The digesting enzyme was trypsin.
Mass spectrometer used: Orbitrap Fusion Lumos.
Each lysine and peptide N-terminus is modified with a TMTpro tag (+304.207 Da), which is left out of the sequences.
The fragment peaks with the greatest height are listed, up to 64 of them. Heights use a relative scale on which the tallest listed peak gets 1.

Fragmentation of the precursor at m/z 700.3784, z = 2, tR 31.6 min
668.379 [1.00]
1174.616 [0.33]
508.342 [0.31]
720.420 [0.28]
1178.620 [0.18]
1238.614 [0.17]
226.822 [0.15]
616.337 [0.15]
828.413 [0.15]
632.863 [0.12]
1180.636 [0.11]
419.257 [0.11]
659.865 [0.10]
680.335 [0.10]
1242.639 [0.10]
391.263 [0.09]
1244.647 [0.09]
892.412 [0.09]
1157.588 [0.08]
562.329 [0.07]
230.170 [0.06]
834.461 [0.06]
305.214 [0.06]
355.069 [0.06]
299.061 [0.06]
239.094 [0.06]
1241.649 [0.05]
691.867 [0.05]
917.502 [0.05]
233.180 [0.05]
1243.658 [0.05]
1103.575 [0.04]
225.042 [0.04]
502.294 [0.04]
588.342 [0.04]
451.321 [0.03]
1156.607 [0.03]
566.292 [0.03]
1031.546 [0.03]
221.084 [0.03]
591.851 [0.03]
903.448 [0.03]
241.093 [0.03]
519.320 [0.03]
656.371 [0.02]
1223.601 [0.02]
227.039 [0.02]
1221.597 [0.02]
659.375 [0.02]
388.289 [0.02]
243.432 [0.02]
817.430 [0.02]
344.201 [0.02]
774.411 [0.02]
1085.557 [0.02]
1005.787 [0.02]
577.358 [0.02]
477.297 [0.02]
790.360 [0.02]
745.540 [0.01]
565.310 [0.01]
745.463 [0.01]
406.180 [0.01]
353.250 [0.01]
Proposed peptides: {"NM(+15.99)NPDGK": "98%"}
Chemical formula: C46[13C]14H100N12[15N]4O19S | Calculated mass: 1398.7422 Da | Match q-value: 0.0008 | Observed mass: 1398.742 Da | Order not fixed by the main ion series: P4-D5
Interpreted peaks: 451.321 y1 | 508.342 y2 | 720.420 y4 | 834.461 y5 | 419.257 b1 | 566.292 b2 | 680.335 b3 | 892.412 b5 | 817.430 y5-17 | 917.502 y6-64 | 502.294 b2-64 | 616.337 b3-64 | 828.413 b5-64 | 391.263 a1 | 668.379 precursor-64(2+) | 691.867 precursor-17(2+) | 305.214 whole tag